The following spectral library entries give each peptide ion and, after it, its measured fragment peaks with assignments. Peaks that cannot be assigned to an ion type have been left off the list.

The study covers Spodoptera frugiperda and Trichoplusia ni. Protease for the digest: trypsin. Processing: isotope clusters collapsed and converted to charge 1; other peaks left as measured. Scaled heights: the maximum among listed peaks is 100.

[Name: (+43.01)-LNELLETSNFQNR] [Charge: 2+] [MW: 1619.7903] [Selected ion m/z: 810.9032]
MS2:
* (129.103 4) a1+
* (157.097 10) b1+
* (175.118 5) y1+
* (226.084 4) int NE-H2O
* (243.133 5) int EL
* (244.093 30) int NE
* (271.139 33) b2+
* (289.162 5) y2+
* (357.178 23) int NEL
* (372.190 4) a3+
* (383.159 6) b3-NH3+
* (400.183 82) b3+
* (417.219 6) y3+
* (513.272 27) b4+
* (678.331 5) y5+
* (765.364 33) y6+
* (866.416 57) y7+
* (977.439 8) y8-H2O+
* (978.435 11) y8-NH3+
* (995.457 100) y8+
* (1090.529 15) y9-H2O+
* (1108.540 99) y9+
* (1221.624 14) y10+
//
Match probability: 0.90

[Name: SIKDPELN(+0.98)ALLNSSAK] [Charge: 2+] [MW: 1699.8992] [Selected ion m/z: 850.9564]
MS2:
* (129.103 43) y1-H2O+
* (173.129 17) a2+
* (199.108 5) int PE-CO
* (201.123 4) b2+
* (218.150 2) y2+
* (227.103 7) int PE
* (244.130 10) int KD
* (329.218 3) b3+
* (340.187 4) int PEL
* (342.132 5) int DPE
* (392.213 5) y4+
* (413.241 2) int LN(+0.98)AL
* (426.234 5) b4-H2O+
* (444.246 39) b4+
* (455.212 5) int DPEL
* (506.259 10) y5+
* (526.250 3) int PELN(+0.98)A
* (619.341 10) y6+
* (639.336 3) int PELN(+0.98)AL
* (732.427 7) y7+
* (783.425 3) b7+
* (803.463 34) y8+
* (898.449 3) b8+
* (901.467 3) y9-NH3+
* (918.490 43) y9+
* (1031.568 17) y10+
* (1160.626 6) y11+
* (1239.653 4) y12-H2O+
* (1240.638 5) y12-NH3+
* (1257.671 100) y12+
* (1372.694 25) y13+
* (1500.790 20) y14+
//
Match probability: 0.99

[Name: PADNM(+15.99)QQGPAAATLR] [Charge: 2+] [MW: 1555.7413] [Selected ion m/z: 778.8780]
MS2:
* (141.102 9) a2+
* (169.098 7) b2+
* (175.119 9) y1+
* (284.124 8) b3+
* (389.252 11) y3+
* (460.289 11) y4+
* (481.209 10) b5-CH4SO+
* (531.327 8) y5+
* (545.210 8) b5+
* (699.418 38) y7+
* (756.437 100) y8+
* (770.365 7) prec-NH3++
* (884.500 63) y9+
* (1012.558 39) y10+
* (1388.672 7) y13+
//
Match probability: 0.99